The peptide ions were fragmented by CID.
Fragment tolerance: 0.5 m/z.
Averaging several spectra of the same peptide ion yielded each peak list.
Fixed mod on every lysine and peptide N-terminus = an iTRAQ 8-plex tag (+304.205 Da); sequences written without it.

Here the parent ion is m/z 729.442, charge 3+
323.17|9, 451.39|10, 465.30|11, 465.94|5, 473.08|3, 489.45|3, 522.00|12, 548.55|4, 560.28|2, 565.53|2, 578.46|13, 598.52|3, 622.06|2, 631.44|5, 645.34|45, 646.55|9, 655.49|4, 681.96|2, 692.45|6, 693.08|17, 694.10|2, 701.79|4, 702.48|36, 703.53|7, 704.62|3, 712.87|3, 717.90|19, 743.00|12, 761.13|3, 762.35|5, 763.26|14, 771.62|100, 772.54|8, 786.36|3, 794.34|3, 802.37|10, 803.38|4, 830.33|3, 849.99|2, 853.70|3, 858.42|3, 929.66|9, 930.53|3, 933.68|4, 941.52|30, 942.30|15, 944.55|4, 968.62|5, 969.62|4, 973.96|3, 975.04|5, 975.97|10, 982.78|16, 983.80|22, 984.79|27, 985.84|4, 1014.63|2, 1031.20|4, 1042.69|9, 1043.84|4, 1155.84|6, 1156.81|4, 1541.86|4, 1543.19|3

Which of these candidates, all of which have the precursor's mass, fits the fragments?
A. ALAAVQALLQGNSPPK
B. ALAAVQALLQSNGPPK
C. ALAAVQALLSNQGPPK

Best fit: C

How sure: almost certain, 99%
Annotation: 451.39 y1; 548.55 y2; 645.34 y3; 323.17 y3 2+; 702.48 y4; 944.55 y6; 489.45 b2; 560.28 b3; 631.44 b4; 858.42 b6; 929.66 b7; 465.30 b7 2+; 1042.69 b8; 522.00 b8 2+; 1155.84 b9; 578.46 b9 2+; 622.06 b10 2+; 743.00 b12 2+; 1541.86 b13; 771.62 b13 2+; 1014.63 y7-NH3; 703.53 y4 iso1; 930.53 b7 iso1; 1043.84 b8 iso1; 1156.81 b9 iso1